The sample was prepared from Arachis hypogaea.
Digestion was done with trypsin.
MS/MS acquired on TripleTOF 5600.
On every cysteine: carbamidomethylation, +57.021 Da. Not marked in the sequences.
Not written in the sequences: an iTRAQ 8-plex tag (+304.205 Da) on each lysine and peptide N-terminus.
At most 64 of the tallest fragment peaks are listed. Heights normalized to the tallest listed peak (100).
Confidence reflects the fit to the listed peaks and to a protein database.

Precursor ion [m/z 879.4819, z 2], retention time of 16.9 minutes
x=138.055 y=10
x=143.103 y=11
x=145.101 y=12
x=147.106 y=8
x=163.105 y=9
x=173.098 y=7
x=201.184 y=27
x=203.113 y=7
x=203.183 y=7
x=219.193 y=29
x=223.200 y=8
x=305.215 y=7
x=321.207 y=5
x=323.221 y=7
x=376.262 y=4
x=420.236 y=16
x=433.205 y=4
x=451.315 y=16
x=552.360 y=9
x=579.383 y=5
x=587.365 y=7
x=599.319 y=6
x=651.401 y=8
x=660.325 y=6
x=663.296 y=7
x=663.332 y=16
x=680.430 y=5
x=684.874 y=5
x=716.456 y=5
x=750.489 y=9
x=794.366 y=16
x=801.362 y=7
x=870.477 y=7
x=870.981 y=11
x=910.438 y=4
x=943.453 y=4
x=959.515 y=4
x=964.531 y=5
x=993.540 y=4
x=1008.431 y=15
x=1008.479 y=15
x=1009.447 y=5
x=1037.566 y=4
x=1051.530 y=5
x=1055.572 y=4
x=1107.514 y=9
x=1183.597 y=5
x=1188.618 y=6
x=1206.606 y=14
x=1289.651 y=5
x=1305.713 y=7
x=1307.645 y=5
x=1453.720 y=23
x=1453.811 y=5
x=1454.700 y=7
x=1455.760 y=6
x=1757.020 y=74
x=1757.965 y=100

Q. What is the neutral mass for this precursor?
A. The calculation (m/z − 1.00728) × 2 returns 1756.949 Da.

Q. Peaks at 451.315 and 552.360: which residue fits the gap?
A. Gap 101.045: threonine (T), residue mass 101.048.

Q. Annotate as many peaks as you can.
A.
mz,ion
420.236,b1+
451.315,y1+
552.360,y2+
663.332,b3+
750.489,y4+
794.366,b4+
870.477,precursor-H2O++
870.981,precursor-NH3++
1008.479,b6+
1107.514,b7+
1206.606,b8+
1289.651,b9-H2O+
1307.645,b9+

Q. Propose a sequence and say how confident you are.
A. DNEMVDVVTK
Estimated confidence: very high

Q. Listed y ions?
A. y1, y2 and y4.

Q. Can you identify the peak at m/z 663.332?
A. The peak at m/z 663.332 comes from b3+, that is, the first 3 residues (DNE), charge 1+.